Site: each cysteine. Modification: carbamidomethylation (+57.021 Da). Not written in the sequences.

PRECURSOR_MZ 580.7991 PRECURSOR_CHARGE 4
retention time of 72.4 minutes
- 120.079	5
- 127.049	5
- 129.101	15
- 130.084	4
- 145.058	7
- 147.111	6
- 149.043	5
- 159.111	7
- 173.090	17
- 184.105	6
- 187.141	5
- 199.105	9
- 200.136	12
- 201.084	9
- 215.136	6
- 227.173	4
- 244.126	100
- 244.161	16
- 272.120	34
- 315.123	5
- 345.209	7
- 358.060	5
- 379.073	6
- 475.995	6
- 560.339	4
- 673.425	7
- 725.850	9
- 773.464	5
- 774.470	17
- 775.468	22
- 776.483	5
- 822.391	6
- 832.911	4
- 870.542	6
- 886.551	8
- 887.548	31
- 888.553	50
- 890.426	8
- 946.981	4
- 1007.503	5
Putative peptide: AENLLDTLADKEGKGDGFLGEK
How sure: probable, 90%
Close rivals: none close
Formula: C100H162N26O37; Calculated mass: 2319.1594 Da; Mass error: +3.4 ppm; Bond coverage: 9 of 21; Observed mass: 2319.167 Da; Residues whose order the peaks leave open: A1-E2, T7-L8, A9-E12, G13-K14, G15-E21
Interpreted peaks:
- 120.079: imm(F)
- 129.101: y(1)-H2O
- 130.084: y(1)-NH3
- 147.111: y(1)
- 173.090: a(2)
- 201.084: b(2)
- 315.123: b(3)
- 725.850: y(14)²⁺
- 822.391: y(8)
- 832.911: y(16)²⁺
- 890.426: y(17)²⁺
- 946.981: y(18)²⁺
- 1007.503: y(10)

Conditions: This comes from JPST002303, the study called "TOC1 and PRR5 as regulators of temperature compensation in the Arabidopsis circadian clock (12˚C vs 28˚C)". The sample comes from Arabidopsis thaliana. The study asks how the Arabidopsis circadian clock keeps a period near 24 h across ambient temperatures, focusing on the clock proteins TOC1 and PRR5 and their temperature-dependent degradation by the E3 ligase LKP2. These proteomics runs compare plants at 12 °C and 28 °C. Digestion: trypsin. Instrument and fragmentation method: Orbitrap Exploris 480, HCD.